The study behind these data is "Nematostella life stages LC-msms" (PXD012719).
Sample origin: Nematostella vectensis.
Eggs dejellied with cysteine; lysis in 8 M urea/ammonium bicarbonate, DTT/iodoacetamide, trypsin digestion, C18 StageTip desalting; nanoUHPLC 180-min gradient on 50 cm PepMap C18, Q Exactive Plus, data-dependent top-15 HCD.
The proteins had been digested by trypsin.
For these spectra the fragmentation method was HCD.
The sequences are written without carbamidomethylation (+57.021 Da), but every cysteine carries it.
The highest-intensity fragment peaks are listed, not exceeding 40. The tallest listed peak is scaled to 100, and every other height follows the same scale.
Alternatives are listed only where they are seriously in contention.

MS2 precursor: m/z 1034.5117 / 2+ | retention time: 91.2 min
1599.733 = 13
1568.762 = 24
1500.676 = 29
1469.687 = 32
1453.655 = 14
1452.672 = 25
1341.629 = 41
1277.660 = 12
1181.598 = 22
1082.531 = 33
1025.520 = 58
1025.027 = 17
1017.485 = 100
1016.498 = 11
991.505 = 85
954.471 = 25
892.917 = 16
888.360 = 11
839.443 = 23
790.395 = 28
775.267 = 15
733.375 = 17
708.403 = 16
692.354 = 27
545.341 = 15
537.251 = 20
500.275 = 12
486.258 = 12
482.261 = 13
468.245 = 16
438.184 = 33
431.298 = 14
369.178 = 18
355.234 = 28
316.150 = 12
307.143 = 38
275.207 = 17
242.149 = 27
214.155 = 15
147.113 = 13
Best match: LGLSEVQCVQDMYNGVKK
Conf.: 0.99
Modifications: only the fixed ones | Elemental formula: C88H146N24O29S2 | Error: -2.0 ppm | Measured neutral mass: 2067.009 Da
Peak annotations:
147.113,y(1)
275.207,y(2)
316.150,internal SEV
431.298,y(4)
482.261,b(5)-H2O
500.275,b(5)
545.341,y(5)
708.403,y(6)
839.443,y(7)
892.917,y(15) 2+
954.471,y(8)
1082.531,y(9)
1181.598,y(10)
1341.629,y(11)
1452.672,y(12)-NH3
1469.687,y(12)
1568.762,y(13)